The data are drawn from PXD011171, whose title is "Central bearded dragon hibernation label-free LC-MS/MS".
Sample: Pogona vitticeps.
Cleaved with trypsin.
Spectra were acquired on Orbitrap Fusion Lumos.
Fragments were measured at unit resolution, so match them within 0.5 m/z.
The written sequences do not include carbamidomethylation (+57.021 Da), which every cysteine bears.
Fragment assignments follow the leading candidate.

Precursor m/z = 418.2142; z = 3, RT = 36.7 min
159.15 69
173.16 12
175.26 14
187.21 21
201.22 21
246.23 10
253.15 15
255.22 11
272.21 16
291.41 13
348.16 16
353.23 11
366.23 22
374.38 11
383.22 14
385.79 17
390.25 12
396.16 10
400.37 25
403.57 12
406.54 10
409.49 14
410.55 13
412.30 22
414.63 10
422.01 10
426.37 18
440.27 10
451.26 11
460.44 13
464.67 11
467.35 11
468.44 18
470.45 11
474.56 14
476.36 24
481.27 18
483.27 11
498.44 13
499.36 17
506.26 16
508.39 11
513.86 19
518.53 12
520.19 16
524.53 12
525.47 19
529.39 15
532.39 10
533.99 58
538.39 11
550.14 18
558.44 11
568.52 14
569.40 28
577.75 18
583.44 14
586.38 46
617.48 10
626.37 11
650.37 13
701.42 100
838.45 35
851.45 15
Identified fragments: 701.42 y6, 159.15 a2, 533.99 y9(2+), 586.38 y5, 838.45 y7, 400.37 y3, 476.36 y8(2+), 187.21 b2, 499.36 y4, 272.21 y2, 175.26 y1, 583.44 y10(2+), 255.22 y2-NH3
Leading candidate: SVDIHDSVQPR
ID confidence: 0.99
Also possible: -
Calculated monoisotopic mass: 1251.6208 Da
Share of listed intensity explained: 39%
Cleavages seen: 10 of 10
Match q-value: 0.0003
Protein's organism: Pogona vitticeps
Residues the ladder does not order: none